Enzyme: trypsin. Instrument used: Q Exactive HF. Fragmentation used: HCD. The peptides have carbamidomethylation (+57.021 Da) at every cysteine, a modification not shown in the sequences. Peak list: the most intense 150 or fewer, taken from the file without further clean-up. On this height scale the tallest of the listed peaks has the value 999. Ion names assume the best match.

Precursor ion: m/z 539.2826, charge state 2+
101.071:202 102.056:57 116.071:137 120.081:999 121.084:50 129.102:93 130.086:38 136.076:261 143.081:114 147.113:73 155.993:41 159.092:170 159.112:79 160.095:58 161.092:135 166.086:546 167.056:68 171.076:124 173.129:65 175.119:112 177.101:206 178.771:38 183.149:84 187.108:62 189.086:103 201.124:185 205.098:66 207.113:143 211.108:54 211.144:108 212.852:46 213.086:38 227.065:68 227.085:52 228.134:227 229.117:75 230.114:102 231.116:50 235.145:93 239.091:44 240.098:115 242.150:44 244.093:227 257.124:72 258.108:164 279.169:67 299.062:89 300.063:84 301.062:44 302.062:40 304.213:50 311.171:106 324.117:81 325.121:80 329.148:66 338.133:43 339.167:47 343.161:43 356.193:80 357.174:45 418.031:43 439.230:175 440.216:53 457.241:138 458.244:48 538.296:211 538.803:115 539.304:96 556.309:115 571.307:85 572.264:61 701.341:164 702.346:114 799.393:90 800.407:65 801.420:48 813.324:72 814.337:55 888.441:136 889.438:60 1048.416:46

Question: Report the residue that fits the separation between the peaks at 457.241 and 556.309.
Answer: The residue matching the gap of 99.068 is valine (V), residue mass 99.068.

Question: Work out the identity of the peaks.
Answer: y(1) 166.086 | y(2) 279.169 | b(2) 228.134 | b(3) 356.193 | b(4) 457.241 | b(5) 556.309 | b(7) 799.393 | b(2)-17 211.108 | b(3)-17 339.167 | b(4)-18 439.230 | b(4)-17 440.216 | int. VQD 343.161 | int. QDL 357.174 | Imm-Q 101.071 | Imm-F 120.081 | Imm-F M+1 121.084 | b(4) M+1 458.244

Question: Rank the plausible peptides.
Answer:
#1 VQQTVQDLF	high

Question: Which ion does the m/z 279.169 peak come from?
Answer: m/z 279.169, ion y(2), the last 2 residues (LF), charge 1+.

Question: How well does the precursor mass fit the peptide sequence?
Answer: theoretical_mz=539.2824; error=+0.4 ppm.